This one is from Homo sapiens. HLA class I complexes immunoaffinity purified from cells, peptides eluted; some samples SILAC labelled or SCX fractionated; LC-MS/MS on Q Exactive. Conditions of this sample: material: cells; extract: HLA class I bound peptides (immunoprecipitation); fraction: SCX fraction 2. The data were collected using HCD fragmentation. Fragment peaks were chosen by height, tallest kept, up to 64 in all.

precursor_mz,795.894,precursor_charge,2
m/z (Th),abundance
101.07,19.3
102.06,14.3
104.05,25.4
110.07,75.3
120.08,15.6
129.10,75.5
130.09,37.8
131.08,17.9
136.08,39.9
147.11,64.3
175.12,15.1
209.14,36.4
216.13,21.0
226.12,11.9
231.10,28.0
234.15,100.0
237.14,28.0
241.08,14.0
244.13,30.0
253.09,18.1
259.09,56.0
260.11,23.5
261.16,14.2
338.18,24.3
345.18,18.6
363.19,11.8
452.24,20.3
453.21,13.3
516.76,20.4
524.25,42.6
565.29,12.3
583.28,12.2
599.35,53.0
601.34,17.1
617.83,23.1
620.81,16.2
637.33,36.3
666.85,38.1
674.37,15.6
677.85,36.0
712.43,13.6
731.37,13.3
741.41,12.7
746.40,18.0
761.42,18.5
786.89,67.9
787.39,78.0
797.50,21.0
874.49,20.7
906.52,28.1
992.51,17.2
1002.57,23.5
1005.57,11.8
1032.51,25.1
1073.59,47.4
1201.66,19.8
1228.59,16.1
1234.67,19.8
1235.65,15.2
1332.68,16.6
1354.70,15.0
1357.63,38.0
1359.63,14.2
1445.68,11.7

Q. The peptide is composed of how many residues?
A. 13 residues.

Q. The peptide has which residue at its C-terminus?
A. K, that is, lysine.

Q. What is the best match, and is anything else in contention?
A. EEMQAQLRELESK
Confidence: 99%

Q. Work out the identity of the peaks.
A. 147.11 = y1, 234.15 = y2, 363.19 = y3, 761.42 = y6, 874.49 = y7, 1002.57 = y8, 1073.59 = y9, 1201.66 = y10, 601.34 = y10^2, 1332.68 = y11, 666.85 = y11^2, 731.37 = y12^2, 259.09 = b2, 1228.59 = b10, 1357.63 = b11, 129.10 = y1-18, 130.09 = y1-17, 216.13 = y2-18, 345.18 = y3-18, 241.08 = b2-18, 102.06 = a1, 231.10 = a2, 786.89 = prec-18^2, 787.39 = prec-17^2, 260.11 = int(MQ), 101.07 = Q immonium, 104.05 = M immonium